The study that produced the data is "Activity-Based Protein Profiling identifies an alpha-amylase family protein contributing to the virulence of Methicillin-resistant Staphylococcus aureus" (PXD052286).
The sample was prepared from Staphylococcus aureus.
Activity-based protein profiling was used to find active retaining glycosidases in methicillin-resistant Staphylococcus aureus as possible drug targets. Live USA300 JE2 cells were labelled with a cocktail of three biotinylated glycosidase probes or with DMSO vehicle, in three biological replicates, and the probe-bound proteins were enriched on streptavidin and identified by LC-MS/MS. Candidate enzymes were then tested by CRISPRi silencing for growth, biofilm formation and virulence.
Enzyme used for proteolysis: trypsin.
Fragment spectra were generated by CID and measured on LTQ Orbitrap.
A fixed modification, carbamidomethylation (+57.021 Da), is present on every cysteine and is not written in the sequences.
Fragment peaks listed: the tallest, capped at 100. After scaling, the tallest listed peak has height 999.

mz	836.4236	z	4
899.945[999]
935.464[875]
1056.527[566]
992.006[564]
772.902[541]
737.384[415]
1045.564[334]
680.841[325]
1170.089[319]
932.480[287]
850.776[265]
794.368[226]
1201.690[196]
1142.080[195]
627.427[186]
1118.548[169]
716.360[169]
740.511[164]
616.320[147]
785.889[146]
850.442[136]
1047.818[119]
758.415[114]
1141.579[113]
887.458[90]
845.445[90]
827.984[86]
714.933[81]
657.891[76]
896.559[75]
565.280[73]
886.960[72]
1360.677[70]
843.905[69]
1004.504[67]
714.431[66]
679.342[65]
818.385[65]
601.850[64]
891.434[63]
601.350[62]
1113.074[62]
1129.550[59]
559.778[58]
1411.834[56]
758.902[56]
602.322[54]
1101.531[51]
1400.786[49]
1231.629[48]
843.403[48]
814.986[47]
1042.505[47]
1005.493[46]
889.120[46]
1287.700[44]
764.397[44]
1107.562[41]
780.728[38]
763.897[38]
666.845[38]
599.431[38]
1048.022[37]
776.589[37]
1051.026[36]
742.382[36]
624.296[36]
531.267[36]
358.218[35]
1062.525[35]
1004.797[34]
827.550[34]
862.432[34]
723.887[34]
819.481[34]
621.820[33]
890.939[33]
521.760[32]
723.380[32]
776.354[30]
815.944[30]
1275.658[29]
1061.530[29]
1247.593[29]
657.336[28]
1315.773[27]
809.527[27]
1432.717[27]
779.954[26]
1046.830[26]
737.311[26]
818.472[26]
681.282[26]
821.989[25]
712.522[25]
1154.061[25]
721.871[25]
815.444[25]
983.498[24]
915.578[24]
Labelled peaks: y10++ (521.760) | y11 +S (1129.550) | y11++ (565.280) | y12++ +I (621.820) | y13++ +A (657.336) | y15++ +EQ (785.889) | y16++ +D (843.403) | y17++ +I (899.945) | y18++ +A (935.464) | y19++ +L (992.006) | y20++ +E (1056.527) | y21++ +L (1113.074) | y21+++ (742.382) | y22++ +G (1141.579) | y23++ +G (1170.089) | y25+++ +PL (850.442) | b6 (679.342) | b7 +D (794.368) | b9 +PL (1004.504) | b10 +G (1061.530) | b10++ (531.267) | b11 +G (1118.548) | b11++ (559.778) | b12 +L (1231.629) | b12++ (616.320) | b13 +E (1360.677) | b13++ (680.841) | b14++ +L (737.384) | b15++ +A (772.902) | b17++ +ID (886.960) | b20++ +EQA (1051.026) | b21++ +I (1107.562) | y17-H2O++ (890.939) | y19-NH3++ (983.498) | y20-NH3++ (1048.022) | b7-H2O (776.354) | b15-H2O++ (763.897) | b22-H2O++ (1142.080) | b15-H2O++ isotope (764.397) | y16++ isotope (843.905) | y25+++ isotope (850.776) | b17++ isotope (887.458) | y17-H2O++ isotope (891.434) | b10 isotope (1062.525)
First choice: IHADEIDPLGGLELAIDEQAISADHLVASSDK
ID confidence: confident, 99%
Modified residues: none | Matched intensity: 67% | Cleavages seen: 15 of 31 | Protein match: Imidazolonepropionase (hutI, P64417) | Taxon: Staphylococcus aureus